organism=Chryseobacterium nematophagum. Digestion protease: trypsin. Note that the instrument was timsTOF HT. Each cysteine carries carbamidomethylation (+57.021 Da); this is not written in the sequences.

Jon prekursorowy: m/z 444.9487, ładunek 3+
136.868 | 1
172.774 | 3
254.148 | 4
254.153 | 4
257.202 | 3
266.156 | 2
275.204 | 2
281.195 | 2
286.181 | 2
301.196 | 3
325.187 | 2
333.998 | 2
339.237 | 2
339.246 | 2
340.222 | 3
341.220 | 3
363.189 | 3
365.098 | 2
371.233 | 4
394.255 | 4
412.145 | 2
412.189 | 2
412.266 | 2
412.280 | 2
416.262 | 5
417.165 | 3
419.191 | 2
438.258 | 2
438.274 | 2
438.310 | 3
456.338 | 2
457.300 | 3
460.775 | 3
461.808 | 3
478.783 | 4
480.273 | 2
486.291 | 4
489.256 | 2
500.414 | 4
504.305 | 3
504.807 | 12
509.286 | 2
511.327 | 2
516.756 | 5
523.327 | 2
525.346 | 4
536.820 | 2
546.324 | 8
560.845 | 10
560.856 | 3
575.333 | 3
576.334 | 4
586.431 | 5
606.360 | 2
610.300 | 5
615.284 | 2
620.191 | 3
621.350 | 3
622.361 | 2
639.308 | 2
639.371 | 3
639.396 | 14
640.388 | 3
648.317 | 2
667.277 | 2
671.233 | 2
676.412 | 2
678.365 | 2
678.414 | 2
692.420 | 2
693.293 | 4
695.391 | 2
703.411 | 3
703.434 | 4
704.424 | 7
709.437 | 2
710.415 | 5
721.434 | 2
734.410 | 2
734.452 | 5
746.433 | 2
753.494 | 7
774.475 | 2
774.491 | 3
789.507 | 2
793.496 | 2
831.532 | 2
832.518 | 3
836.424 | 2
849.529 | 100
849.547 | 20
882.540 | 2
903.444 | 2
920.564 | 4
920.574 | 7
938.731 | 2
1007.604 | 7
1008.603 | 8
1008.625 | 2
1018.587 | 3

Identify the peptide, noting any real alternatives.
LVLSAPLNIHKK
ID confidence: 0.99
Other candidates: none found

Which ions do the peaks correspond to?
* 275.204 = y2
* 412.266 = y3
* 525.346 = y4
* 639.396 = y5
* 849.529 = y7
* 920.564 = y8
* 1007.604 = y9
* 504.305 = y9++
* 560.845 = y10++
* 394.255 = y3-H2O
* 622.361 = y5-NH3
* 832.518 = y7-NH3
* 325.187 = internal PLN
* 341.220 = internal LNI
* 575.333 = internal PLNIH
* 1008.603 = y9 isotope

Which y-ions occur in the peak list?
y2, y3, y4, y5, y7, y8, y9 and y10.

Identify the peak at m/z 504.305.
m/z 504.305 is assigned as y9++, that is, the last 9 residues (SAPLNIHKK), charge 2+.

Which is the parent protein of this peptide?
T9SS C-terminal target domain-containing protein (D1632_17690, A0A3M7L7F5), residues 234 to 245.

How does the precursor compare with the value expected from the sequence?
We calculate m/z 444.9502, so the error is -3.5 ppm.